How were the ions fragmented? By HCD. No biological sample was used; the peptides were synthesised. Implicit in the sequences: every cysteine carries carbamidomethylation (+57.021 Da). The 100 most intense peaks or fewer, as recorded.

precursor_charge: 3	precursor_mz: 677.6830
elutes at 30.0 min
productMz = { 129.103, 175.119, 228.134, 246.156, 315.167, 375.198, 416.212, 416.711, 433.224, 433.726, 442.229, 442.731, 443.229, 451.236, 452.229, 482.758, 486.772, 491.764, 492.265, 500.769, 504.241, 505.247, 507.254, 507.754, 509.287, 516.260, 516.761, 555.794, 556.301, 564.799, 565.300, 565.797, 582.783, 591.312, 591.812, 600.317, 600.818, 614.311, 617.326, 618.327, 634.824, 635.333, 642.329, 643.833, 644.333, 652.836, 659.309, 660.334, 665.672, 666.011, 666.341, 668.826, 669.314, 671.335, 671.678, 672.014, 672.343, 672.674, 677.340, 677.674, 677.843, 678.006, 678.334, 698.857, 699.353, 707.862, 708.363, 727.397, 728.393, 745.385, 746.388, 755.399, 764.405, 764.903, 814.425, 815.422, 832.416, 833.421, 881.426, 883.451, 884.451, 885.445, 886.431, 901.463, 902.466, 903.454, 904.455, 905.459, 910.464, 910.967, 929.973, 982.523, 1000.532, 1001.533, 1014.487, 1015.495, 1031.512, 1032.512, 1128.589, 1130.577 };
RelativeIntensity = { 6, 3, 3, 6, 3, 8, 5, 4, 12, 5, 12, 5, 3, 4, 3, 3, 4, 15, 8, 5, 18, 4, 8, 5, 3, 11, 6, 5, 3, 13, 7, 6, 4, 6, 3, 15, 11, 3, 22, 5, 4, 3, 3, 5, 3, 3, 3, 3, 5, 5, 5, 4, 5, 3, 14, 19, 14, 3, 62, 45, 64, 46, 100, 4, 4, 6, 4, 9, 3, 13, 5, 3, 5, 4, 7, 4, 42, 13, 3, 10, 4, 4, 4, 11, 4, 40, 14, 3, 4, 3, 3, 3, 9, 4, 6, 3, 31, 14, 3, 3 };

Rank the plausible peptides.
#1 ATKDPTLSSVQASQLEEAR [99%]

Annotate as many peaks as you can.
y1+ (175.119) | int(VQ) (228.134) | y2+ (246.156) | int(SVQ) (315.167) | y3+ (375.198) | b4+ (416.212) | b9-H2O++ (442.229) | b9-H2O++ 13C (442.731) | b9-H2O++ 13C2 (443.229) | b9++ (451.236) | y8++ (452.229) | b10-H2O++ (491.764) | b10-H2O++ 13C (492.265) | b10++ (500.769) | y4+ (504.241) | y4+ 13C (505.247) | y9-H2O++ (507.254) | y9-H2O++ 13C (507.754) | y9++ (516.260) | y9++ 13C (516.761) | b11-H2O++ (555.794) | b11-H2O++ 13C (556.301) | b11++ (564.799) | b11++ 13C (565.300) | b11++ 13C2 (565.797) | b12-H2O++ (591.312) | b12-H2O++ 13C (591.812) | b12++ (600.317) | b12++ 13C (600.818) | b6+ (614.311) | y5+ (617.326) | y5+ 13C (618.327) | b13-H2O++ (634.824) | b13++ (643.833) | b13++ 13C (644.333) | precursor-H2O+++ (671.678) | precursor-NH3+++ (672.014) | precursor-NH3+++ 13C (672.343) | precursor-NH3+++ 13C2 (672.674) | b14-H2O++ (698.857) | b14-H2O++ 13C (699.353) | b14++ (707.862) | b14++ 13C (708.363) | b7+ (727.397) | y6+ (745.385) | y6+ 13C (746.388) | b15-H2O++ (755.399) | b15++ (764.405) | b15++ 13C (764.903) | b8+ (814.425) | b8+ 13C (815.422) | y7+ (832.416) | y7+ 13C (833.421) | b9-H2O+ (883.451) | b9-H2O+ 13C (884.451) | y8-H2O+ (885.445) | y8-NH3+ (886.431) | b9+ (901.463) | b9+ 13C (902.466) | y8+ (903.454) | y8+ 13C (904.455) | y8+ 13C2 (905.459) | y17++ (929.973) | b10-H2O+ (982.523) | b10+ (1000.532) | b10+ 13C (1001.533) | y9-NH3+ (1014.487) | y9-NH3+ 13C (1015.495) | y9+ (1031.512) | y9+ 13C (1032.512) | b11+ (1128.589) | y10+ (1130.577)

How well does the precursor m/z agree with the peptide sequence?
m/z (calc) = 677.6833; error = -0.4 ppm.

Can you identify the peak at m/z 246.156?
mz=246.156; ion=y2+; description=the last 2 residues (AR), charge 1+